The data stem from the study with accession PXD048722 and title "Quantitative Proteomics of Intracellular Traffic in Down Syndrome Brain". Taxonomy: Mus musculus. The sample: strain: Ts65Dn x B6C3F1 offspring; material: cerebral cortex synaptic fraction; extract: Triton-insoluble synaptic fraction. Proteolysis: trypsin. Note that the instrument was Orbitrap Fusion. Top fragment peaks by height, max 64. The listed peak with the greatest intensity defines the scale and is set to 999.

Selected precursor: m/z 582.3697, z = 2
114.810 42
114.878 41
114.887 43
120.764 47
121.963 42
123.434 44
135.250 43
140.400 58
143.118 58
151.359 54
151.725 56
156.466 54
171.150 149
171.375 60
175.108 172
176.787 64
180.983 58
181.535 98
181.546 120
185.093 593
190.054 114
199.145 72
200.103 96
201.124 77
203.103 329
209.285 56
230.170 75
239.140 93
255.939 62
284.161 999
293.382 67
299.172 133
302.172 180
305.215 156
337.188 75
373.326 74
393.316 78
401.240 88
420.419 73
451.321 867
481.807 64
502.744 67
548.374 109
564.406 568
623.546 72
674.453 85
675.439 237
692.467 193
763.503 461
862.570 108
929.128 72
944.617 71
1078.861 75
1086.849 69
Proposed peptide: TTVVAQLK[TMTpro], 99%
Modifications: a TMTpro tag on K8
Molecular formula: C46[13C]7H95N11[15N]2O15
Calculated monoisotopic mass: 1162.7246 Da
Mass error: +0.2 ppm
Measured neutral mass: 1162.725 Da
Order not shown by the fragments: none
Labelled peaks: b3-H2O at 284.161, y1 at 451.321, b2-H2O at 185.093, y2 at 564.406, y4 at 763.503, b2 at 203.103, y3-NH3 at 675.439, y3 at 692.467, b3 at 302.172, a2 at 175.108, whole tag at 305.215, int VV-CO at 171.150, int VAQ at 299.172, y5 at 862.570, int AQ at 200.103, b4 at 401.240, y3-H2O at 674.453, int TV at 201.124, int VV at 199.145, y6-NH3 at 944.617